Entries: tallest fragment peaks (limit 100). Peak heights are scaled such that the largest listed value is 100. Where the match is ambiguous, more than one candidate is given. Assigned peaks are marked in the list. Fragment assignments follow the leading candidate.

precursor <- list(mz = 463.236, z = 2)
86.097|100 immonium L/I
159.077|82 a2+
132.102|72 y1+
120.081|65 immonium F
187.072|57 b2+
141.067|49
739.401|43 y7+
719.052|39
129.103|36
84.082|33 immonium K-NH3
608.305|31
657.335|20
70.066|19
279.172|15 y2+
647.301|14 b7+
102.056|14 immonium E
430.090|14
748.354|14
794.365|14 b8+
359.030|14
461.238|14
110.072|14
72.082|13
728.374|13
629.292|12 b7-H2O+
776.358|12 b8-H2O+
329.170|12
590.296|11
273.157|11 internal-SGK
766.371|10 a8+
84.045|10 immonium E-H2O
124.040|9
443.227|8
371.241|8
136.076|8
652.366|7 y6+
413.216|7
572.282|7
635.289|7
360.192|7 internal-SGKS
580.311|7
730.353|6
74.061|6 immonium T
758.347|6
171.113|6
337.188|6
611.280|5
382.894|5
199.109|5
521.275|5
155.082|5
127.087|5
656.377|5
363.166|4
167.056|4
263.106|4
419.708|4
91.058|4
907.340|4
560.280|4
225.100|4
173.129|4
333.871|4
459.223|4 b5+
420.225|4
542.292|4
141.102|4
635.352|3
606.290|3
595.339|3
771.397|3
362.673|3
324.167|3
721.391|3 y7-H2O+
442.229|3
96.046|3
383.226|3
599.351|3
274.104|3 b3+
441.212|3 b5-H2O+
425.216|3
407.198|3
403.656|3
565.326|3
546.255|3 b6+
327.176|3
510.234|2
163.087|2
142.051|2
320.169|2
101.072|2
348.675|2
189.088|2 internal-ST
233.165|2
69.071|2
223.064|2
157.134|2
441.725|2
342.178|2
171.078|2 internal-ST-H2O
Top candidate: GESGKSTFI
Confidence in the match: 0.50
Alternative assignments: GESGKSTFL [0.50]
Mass alone cannot separate the I and L versions.
Precursor neutral mass: 924.457 Da

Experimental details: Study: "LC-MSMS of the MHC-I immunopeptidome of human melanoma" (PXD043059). The sample originates from Homo sapiens. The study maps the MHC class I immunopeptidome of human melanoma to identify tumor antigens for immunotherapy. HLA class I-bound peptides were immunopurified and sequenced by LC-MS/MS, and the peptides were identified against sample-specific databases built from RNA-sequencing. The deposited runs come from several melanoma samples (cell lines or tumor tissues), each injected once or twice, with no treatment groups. Experimental condition: extract: MHC class I immunoprecipitated peptides. No protease step here; the peptides were measured undigested. MS instrument: orbitrap.